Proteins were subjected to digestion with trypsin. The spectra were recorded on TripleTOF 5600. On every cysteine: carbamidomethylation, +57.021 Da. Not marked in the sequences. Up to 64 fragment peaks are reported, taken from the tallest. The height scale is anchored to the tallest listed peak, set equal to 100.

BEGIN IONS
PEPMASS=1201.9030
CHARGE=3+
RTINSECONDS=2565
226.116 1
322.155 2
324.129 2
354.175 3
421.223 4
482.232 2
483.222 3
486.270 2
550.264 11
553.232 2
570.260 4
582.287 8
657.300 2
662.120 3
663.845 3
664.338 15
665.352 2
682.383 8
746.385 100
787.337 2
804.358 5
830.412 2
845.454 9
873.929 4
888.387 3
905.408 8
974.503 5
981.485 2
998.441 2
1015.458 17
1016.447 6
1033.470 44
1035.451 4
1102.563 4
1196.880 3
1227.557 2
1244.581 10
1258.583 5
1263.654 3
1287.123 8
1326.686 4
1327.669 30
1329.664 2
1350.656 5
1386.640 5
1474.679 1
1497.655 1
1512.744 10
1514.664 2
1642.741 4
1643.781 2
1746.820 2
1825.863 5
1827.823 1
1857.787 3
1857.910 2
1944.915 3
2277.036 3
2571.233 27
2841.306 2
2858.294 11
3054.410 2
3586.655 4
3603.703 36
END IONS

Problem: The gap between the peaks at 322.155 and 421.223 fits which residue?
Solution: Difference 99.068, in line with valine (V) (residue mass 99.068).

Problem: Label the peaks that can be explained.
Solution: 322.155 is y2 | 421.223 is y3 | 550.264 is y4 | 746.385 is y6 | 845.454 is y7 | 974.503 is y8 | 1102.563 is y9 | 1327.669 is y11 | 664.338 is y11++ | 1512.744 is y13 | 830.412 is y14++ | 1746.820 is y15 | 873.929 is y15++ | 981.485 is y17++ | 2571.233 is y22 | 570.260 is b5 | 657.300 is b6 | 804.358 is b7 | 905.408 is b8 | 1033.470 is b9 | 1258.583 is b11 | 1386.640 is b12 | 1642.741 is b14 | 1944.915 is b17 | 2277.036 is b20 | 2858.294 is b25 | 3054.410 is b27 | 486.270 is y4-CH4SO | 1857.910 is y16-NH3 | 553.232 is b5-NH3 | 787.337 is b7-NH3 | 888.387 is b8-NH3 | 1015.458 is b9-H2O | 1016.447 is b9-NH3 | 1497.655 is b13-NH3 | 2841.306 is b25-NH3 | 3603.703 is p | 354.175 is internal QPQ | 483.222 is internal PQQQ(+0.98) | 582.287 is internal PQQQ(+0.98)V

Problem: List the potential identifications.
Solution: QQQGQSFTQPQQQQSQSFGQPQQQ(+0.98)VPVEVM(+15.99)R
Estimated probability: 95%

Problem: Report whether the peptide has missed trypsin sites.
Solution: The peptide contains none.